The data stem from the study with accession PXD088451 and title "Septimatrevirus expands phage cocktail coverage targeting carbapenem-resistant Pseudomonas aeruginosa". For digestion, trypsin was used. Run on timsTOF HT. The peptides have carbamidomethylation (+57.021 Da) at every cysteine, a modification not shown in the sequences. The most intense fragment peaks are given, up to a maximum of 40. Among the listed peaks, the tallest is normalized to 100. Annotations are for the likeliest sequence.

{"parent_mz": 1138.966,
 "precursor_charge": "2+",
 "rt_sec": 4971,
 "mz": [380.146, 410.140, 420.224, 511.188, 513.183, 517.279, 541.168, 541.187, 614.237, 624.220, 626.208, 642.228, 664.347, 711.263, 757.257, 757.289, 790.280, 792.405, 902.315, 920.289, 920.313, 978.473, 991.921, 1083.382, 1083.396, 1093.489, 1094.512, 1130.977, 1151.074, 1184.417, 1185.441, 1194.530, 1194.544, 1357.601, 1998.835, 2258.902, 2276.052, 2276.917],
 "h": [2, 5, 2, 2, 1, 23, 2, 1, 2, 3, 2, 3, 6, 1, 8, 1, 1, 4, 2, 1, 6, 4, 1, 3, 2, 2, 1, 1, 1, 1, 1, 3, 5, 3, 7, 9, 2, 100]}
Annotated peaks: 420.224: y3 +WSK, 517.279: y4 +P, 664.347: y5 +F, 792.405: y6 +Q, 978.473: y8 +AD, 1093.489: y9 +D, 1194.544: y10 +T, 1357.601: y11 +Y, 1998.835: y16, 410.140: b3 +YDM, 541.187: b4 +M, 642.228: b5 +T, 757.257: b6 +D, 920.313: b7 +Y, 1083.382: b8 +Y, 1184.417: b9 +T, 624.220: b5-H2O, 902.315: b7-H2O, 513.183: a4, 614.237: a5, 2276.917: parent, 380.146: TDY internal, 511.188: MTDY internal
Peptide call: YDMMTDYYTDADQFPWSK
Confidence: near certain
Other possibilities: n/a
Formula: C103H137N21O34S2
Calculated mass: 2275.9078 Da
Bond coverage: 13 of 17
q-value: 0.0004
Precursor neutral mass: 2275.917 Da
Order not fixed by the main ion series: Y1-D2, A11-D12, W16-K18